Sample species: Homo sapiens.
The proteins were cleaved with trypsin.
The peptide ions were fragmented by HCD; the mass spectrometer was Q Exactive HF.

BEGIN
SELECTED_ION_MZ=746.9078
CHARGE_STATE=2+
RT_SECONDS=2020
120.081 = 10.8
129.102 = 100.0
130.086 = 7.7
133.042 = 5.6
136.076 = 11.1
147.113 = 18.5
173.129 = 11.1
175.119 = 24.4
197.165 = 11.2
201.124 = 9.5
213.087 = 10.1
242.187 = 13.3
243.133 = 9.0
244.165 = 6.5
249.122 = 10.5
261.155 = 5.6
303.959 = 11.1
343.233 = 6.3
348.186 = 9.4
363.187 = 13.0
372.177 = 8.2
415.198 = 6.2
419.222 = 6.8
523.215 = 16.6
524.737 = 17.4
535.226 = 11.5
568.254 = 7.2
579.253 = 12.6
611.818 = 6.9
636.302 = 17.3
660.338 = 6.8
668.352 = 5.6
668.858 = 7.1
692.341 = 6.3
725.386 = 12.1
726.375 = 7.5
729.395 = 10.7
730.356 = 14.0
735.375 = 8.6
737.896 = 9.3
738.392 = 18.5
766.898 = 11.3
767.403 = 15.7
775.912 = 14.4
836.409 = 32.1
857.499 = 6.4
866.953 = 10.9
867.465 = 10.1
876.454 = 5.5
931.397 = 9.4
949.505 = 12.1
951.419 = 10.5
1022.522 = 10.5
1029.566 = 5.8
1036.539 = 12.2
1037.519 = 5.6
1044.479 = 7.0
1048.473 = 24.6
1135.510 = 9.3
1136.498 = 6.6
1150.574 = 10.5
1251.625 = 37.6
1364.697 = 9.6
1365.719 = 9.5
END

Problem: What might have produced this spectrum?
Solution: KITNSLTVLC[+57.0215]SEK
Estimated probability: 99%

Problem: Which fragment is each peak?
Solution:
ion	m/z
y(1)-H2O	129.102
y(1)-NH3	130.086
imm. C(cam)	133.042
y(1)	147.113
b(2)	242.187
b(3)	343.233
y(3)	363.187
y(4)	523.215
y(5)	636.302
y(6)	735.375
parent-H2O^2+	737.896
parent-NH3^2+	738.392
y(7)	836.409
b(8)	857.499
y(8)	949.505
y(9)	1036.539
y(10)	1150.574
y(11)	1251.625
y(12)	1364.697

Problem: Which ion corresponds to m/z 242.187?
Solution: You are looking at b(2) at m/z 242.187, which corresponds to the first 2 residues (KI), charge 1+.

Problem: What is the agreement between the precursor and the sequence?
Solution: Theoretical m/z 746.9056; mass error +2.9 ppm.

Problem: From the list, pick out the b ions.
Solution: b2, b3 and b8.

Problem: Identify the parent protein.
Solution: Eukaryotic translation initiation factor 3 subunit J (EIF3J, O75822), residues 198 to 210.